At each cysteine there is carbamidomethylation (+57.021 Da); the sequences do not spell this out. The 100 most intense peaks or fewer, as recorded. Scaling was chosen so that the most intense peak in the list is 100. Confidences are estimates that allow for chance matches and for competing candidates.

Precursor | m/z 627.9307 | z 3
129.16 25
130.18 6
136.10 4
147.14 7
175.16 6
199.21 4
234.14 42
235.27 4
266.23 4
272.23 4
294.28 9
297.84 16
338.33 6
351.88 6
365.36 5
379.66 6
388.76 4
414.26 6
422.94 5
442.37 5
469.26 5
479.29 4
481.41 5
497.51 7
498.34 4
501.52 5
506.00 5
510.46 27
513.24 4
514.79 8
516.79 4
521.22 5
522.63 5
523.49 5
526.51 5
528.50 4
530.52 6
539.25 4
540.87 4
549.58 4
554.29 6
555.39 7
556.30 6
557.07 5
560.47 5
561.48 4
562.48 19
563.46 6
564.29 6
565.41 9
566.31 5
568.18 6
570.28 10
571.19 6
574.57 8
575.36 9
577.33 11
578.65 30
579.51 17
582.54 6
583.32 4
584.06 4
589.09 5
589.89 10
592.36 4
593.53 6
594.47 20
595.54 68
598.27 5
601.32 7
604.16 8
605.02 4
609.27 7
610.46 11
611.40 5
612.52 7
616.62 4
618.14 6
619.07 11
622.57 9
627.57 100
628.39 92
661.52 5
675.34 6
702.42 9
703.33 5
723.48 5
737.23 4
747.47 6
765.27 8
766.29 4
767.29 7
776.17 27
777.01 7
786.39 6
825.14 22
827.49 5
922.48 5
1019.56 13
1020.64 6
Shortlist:
  RHS[+79.9663]VDTSPGYHESDSK [65%]
  RHSVDTS[+79.9663]PGYHESDSK [25%]
  RHSVDT[+79.9663]SPGYHESDSK [5%]
Protein match: TIR domain-containing adapter molecule 2 (TICAM2, Q86XR7) | Residues: 20-35 | Organism: Homo sapiens | Precursor neutral mass: 1880.770 Da
Peaks accounted for (first sequence): {"129.16": "y1-18 or a1", "136.10": "immonium Y", "147.14": "y1", "175.16": "y3^2+", "234.14": "y2", "266.23": "a2", "294.28": "b2", "338.33": "b5^2+", "351.88": "y6^2+", "510.46": "y9^2+", "560.47": "b4", "565.41": "y5", "577.33": "b5-98", "595.54": "precursor-98^3+", "610.46": "b11-98^2+", "675.34": "b5", "702.42": "y6", "703.33": "y6 isotope", "776.17": "b14-98^2+", "825.14": "b14^2+", "922.48": "y8", "1019.56": "y9", "1020.64": "y9 isotope"}

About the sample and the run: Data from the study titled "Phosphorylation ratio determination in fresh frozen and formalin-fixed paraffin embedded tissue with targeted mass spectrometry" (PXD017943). The sample originates from Homo sapiens. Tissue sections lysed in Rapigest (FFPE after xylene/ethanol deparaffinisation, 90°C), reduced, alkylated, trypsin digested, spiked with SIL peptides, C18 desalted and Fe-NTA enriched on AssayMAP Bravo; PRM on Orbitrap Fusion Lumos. Sample conditions: material: fresh frozen brain tissue; clinical group: normal brain. Data were collected on Orbitrap Fusion Lumos. Low-resolution MS/MS; allow 0.5 m/z on fragment masses.